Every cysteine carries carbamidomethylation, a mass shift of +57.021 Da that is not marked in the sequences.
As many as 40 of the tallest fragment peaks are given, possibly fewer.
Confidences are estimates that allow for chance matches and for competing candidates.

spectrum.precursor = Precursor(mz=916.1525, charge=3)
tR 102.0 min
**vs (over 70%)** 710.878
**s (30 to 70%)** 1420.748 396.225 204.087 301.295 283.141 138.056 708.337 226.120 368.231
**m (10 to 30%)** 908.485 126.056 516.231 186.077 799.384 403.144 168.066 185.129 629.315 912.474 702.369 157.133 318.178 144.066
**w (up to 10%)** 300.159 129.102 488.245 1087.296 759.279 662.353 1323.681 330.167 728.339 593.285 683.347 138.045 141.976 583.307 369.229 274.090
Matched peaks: y1-H2O = 129.102; a2 = 157.133; b2 = 185.129; internal PQ = 226.120; internal PQG = 283.141; b3 = 300.159; y3 = 318.178; internal TN[Deamidated]I = 330.167; internal IPQG = 396.225; internal ADTN[Deamidated] = 403.144; b5 = 516.231; b6 = 629.315; y12 2+ = 662.353; y6 = 683.347; y13-NH3 2+ = 702.369; y13 2+ = 710.878; b8-H2O = 799.384; y17 2+ = 908.485; b9-H2O = 912.474; y12 = 1323.681; y13 = 1420.748
Suggested sequence: IADTN[Deamidated]ITSIPQGLPPSLTELHLDGNK isolated at M+1
How sure: good
Modifications: deamidation on N5
Molecular formula: C120H197N31O42
Theoretical neutral mass: 2744.4232 Da
Backbone bonds with an ion: 9 of 25
Observed mass: 2745.436 Da (M+1 peak)
Order not fixed by the main ion series: I1-A2, T4-N5, T7-I9, P10-L13, P15-L20, H21-D23, G24-K26

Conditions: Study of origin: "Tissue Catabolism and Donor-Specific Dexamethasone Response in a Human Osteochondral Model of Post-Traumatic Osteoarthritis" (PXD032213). The biological material was derived from Homo sapiens. The sample: material: articular cartilage; clinical group: normal (Collins grade 0-1); treatment: no treatment; time: 21 days culture; medium: low-glucose phenol red-free DMEM. Digestion of the proteins employed trypsin. Setup: Q Exactive HF-X, HCD.